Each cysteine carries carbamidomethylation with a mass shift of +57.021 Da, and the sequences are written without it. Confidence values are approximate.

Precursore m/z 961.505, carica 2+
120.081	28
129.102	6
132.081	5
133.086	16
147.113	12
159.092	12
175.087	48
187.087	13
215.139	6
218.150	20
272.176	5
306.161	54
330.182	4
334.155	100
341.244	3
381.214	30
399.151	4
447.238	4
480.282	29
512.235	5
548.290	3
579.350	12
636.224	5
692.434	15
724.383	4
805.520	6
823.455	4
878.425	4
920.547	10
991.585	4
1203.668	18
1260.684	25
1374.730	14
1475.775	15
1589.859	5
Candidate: FWITNGPDADILVVYAK
Est. probability: 99%
Lower-ranked matches: none
Modified residues: none; Calculated mass: 1920.9985 Da; Matched intensity: 79%; Bonds covered: 14 of 16; Precursor neutral mass: 1920.995 Da; Residues whose order the peaks leave open: F1-W2, P7-D8
Ions assigned: 120.081 is imm(F), 129.102 is y1-H2O, 147.113 is y1, 159.092 is imm(W), 215.139 is internal IT, 218.150 is y2, 306.161 is a2, 334.155 is b2, 381.214 is y3, 399.151 is internal PDAD, 447.238 is b3, 480.282 is y4, 512.235 is internal PDADI, 548.290 is b4, 579.350 is y5, 692.434 is y6, 805.520 is y7, 920.547 is y8, 991.585 is y9, 1203.668 is y11, 1260.684 is y12, 1374.730 is y13, 1475.775 is y14

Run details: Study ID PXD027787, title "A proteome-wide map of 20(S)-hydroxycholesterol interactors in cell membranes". This one is from Mus musculus. Sample details: strain: NIH3T3; material: cell lysate; extract: biotinylated 20(S)-hydroxycholesterol probe pulldown. The peptides come from proteins digested with trypsin. How were the ions fragmented? By HCD.